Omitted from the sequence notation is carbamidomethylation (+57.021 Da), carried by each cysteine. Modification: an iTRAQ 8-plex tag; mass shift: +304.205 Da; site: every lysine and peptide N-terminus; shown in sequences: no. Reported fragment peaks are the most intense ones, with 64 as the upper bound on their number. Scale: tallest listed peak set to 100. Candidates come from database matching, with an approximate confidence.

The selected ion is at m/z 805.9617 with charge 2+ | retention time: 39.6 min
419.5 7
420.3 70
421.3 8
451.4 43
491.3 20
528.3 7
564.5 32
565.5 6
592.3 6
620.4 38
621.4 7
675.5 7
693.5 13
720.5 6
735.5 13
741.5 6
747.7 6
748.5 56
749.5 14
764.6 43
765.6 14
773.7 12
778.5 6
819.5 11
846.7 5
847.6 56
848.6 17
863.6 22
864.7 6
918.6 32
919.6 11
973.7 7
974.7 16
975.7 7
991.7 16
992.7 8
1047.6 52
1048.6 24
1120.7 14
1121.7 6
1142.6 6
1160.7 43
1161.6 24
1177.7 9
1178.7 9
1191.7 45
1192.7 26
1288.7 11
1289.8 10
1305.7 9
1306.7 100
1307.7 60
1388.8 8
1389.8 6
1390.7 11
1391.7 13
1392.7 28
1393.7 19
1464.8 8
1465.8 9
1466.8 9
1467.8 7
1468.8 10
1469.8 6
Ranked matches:
* DAEQVAELK	secure, 99%
Modifications: only the fixed ones
Monoisotopic mass: 1609.9137 Da
Intensity explained: 68%
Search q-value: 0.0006
Fragment ions: 420.3 [b1]; 421.3 [b1 13C]; 451.4 [y1]; 491.3 [b2]; 564.5 [y2]; 565.5 [y2 13C]; 592.3 [a3]; 620.4 [b3]; 621.4 [b3 13C]; 675.5 [y3-H2O]; 693.5 [y3]; 720.5 [a4]; 748.5 [b4]; 749.5 [b4 13C]; 764.6 [y4]; 765.6 [y4 13C]; 819.5 [a5]; 846.7 [y5-NH3]; 847.6 [b5]; 848.6 [b5 13C]; 863.6 [y5]; 864.7 [y5 13C]; 918.6 [b6]; 919.6 [b6 13C]; 973.7 [y6-H2O]; 974.7 [y6-NH3]; 975.7 [y6-NH3 13C]; 991.7 [y6]; 992.7 [y6 13C]; 1047.6 [b7]; 1048.6 [b7 13C]; 1120.7 [y7]; 1121.7 [y7 13C]; 1142.6 [b8-H2O]; 1160.7 [b8]; 1161.6 [b8 13C]; 1191.7 [y8]; 1192.7 [y8 13C]

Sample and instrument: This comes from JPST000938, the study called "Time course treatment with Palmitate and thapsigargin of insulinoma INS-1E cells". The biological source of the sample is Rattus rattus. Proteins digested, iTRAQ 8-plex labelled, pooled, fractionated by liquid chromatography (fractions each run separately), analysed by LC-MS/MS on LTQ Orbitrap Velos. Sample details: material: INS-1E insulinoma cells; strain: INS-1E. The digest was prepared with trypsin. The measurements used LTQ Orbitrap Velos as the mass spectrometer and CID for fragmentation. Expect fragment mass errors of up to 0.5 m/z.